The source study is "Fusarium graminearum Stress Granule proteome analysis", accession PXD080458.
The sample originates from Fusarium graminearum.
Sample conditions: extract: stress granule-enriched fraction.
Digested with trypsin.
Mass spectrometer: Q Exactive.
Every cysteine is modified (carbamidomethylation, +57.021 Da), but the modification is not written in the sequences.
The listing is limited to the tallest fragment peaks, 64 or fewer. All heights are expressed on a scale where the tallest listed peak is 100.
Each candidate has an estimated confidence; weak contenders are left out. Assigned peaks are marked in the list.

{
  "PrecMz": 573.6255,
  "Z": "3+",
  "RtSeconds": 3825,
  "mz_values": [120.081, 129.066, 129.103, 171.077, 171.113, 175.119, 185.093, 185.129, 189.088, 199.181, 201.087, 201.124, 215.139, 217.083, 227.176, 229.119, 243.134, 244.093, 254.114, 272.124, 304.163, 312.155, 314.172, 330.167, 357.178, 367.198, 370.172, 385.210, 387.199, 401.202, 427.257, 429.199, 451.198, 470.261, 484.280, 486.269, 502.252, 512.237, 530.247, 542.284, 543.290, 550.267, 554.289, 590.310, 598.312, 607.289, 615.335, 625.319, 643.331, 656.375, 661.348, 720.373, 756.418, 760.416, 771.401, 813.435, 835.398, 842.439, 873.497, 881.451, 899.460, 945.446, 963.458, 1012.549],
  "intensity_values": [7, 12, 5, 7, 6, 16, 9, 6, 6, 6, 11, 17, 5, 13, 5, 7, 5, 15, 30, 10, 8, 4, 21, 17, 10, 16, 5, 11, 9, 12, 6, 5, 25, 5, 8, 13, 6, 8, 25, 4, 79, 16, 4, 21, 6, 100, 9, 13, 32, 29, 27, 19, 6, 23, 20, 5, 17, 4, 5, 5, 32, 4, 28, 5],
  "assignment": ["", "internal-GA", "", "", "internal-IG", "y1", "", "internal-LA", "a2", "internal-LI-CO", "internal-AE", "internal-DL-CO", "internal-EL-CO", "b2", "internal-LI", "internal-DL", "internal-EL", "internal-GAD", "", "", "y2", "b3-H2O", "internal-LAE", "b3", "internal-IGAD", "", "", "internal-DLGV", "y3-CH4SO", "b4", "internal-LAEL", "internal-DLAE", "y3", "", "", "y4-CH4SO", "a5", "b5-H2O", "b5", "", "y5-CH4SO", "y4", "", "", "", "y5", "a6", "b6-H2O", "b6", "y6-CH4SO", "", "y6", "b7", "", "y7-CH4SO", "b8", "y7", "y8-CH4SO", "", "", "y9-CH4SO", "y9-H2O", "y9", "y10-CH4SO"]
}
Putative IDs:
* TDLAELIGADLGVM[+15.9949]ER | 0.99
Elemental formula: C72H123N19O27S | Calculated mass: 1717.8557 Da | Mass error: -0.6 ppm | Intensity explained: 79% | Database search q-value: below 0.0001 | From protein: CobW/HypB/UreG nucleotide-binding domain-containing protein (FUG_LOCUS72893, A0A2H3GDX8) | Position in protein: 184-199 | Species: Gibberella zeae | Neutral mass: 1717.855 Da